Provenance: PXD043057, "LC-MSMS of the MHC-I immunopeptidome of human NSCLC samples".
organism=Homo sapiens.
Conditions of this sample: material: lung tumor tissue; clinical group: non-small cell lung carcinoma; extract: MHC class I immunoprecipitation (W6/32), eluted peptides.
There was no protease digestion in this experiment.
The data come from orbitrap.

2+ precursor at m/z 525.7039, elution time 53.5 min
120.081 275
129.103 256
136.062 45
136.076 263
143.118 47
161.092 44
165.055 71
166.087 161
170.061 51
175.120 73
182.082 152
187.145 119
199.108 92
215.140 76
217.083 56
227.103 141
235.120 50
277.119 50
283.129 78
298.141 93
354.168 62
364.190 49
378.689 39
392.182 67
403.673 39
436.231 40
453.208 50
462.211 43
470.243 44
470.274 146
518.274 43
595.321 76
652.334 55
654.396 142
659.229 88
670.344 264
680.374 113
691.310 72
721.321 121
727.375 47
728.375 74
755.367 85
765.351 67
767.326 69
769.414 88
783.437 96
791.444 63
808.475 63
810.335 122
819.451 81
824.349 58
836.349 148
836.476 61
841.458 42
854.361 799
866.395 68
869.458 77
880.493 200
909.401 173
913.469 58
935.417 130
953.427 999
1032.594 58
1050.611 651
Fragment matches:
Imm-F: 120.081
y1: 166.087
b6: 659.229
y3: 392.182
a2: 217.083
y2-H2O: 277.119
Candidate: DENDNAPEF, 85% or other, 15%
Error: -0.5 ppm
Intensity explained: 9%
Protein match: Cadherin-5 (CDH5, P33151)
Location: 471-479